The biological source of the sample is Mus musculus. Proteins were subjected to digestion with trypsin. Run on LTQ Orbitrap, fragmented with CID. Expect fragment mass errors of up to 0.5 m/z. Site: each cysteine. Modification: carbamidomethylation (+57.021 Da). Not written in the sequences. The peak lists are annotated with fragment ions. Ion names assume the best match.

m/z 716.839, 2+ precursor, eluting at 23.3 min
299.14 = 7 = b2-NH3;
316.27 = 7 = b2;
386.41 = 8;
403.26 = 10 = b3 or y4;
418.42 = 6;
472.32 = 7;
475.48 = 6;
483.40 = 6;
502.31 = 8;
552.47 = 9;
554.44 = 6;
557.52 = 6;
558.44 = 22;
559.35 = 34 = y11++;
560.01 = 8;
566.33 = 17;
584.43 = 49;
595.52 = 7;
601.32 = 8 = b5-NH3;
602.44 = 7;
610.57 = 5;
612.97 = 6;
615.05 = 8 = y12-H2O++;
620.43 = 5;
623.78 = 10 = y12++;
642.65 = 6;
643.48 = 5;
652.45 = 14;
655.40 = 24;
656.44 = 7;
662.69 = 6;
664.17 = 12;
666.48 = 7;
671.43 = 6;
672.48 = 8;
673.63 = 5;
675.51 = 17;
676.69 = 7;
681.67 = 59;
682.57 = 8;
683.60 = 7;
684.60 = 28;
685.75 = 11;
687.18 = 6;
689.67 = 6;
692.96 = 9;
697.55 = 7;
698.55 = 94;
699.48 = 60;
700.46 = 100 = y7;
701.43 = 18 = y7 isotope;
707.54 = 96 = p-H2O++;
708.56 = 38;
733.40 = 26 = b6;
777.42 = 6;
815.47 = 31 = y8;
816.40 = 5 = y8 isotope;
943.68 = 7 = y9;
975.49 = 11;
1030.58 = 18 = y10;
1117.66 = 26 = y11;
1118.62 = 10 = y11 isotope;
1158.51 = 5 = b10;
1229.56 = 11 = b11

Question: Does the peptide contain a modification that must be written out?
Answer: No reportable modification.

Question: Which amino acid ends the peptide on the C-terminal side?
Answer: The residue is lysine (K).

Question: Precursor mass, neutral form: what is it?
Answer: 1431.663 Da = 2 × (m/z − 1.00728).

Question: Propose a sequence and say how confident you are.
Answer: WESSKDPAEQAGK (near certain)

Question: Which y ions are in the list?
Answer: y7, y8, y9, y10, y11 and y12.

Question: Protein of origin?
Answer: Eukaryotic translation initiation factor 4 gamma 3 (Eif4g3, Q80XI3), residues 1543 to 1555.

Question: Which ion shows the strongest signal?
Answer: What appears at m/z 700.46 is y7, namely the last 7 residues (PAEQAGK), charge 1+.